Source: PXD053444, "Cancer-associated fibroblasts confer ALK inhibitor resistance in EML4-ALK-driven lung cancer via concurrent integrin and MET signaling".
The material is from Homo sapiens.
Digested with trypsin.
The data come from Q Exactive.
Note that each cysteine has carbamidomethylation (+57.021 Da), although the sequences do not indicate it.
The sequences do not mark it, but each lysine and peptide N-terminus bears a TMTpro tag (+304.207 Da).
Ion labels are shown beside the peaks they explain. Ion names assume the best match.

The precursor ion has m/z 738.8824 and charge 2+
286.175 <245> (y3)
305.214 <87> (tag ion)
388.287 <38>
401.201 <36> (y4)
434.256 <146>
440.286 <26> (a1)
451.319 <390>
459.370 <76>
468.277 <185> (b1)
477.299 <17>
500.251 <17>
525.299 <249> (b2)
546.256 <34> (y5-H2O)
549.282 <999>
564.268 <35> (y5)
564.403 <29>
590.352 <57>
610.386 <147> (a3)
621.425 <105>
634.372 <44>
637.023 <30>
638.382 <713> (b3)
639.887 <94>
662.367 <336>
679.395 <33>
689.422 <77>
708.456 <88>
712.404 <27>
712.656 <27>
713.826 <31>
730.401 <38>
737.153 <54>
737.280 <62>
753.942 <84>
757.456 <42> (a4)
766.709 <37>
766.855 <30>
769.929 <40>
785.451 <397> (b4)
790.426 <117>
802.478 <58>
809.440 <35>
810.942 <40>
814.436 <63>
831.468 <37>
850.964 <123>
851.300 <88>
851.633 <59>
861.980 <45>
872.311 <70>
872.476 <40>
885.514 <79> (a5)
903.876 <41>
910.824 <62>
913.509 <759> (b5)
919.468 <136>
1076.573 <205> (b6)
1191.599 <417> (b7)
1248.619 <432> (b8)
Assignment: YGIFQYDGPL [90%]
PTMs: only the fixed ones
Formula: C65[13C]7H102N12[15N]2O19
Calculated mass: 1475.7621 Da
Share of listed intensity explained: 50%
Backbone bonds with an ion: 8 of 9
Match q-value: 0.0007
Source protein: Damage-control phosphatase ARMT1 (ARMT1, Q9H993)
Position in protein: 432-441